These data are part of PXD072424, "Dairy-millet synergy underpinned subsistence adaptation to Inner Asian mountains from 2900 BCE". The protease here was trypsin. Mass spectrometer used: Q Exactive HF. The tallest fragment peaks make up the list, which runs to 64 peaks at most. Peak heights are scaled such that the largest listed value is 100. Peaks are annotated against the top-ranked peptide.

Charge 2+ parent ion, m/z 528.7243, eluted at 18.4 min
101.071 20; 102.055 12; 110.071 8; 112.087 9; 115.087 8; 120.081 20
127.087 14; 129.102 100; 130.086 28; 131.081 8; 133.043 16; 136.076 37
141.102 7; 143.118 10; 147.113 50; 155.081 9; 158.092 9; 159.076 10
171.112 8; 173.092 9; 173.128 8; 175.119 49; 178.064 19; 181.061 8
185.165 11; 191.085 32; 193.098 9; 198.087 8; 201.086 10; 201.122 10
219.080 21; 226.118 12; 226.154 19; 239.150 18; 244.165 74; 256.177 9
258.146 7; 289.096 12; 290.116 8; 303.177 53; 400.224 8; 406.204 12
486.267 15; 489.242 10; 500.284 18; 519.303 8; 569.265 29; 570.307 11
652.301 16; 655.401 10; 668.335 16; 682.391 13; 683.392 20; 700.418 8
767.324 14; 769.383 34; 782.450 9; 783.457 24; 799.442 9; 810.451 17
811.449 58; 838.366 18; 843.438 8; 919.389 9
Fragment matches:
* 175.12 = y1 +R
* 303.18 = y2 +Q
* 489.24 = y4 +AD
* 652.30 = y5 +Y
* 767.32 = y6 +D
* 838.37 = y7 +A
* 219.08 = b2 +M(+15.99)A
* 290.12 = b3 +A
* 158.09 = y1-NH3
* 155.08 = b2-CH4SO
* 226.12 = b3-CH4SO
* 191.09 = a2
* 101.07 = immonium Q
* 112.09 = immonium R-NH3
* 136.08 = immonium Y
Suggested sequence: M(+15.99)AADYADQR
ID confidence: very high, 99%
Mass error: -0.2 ppm
Cleavages seen: 6 of 8
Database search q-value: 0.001
Residues whose order the peaks leave open: M1-A2, A6-D7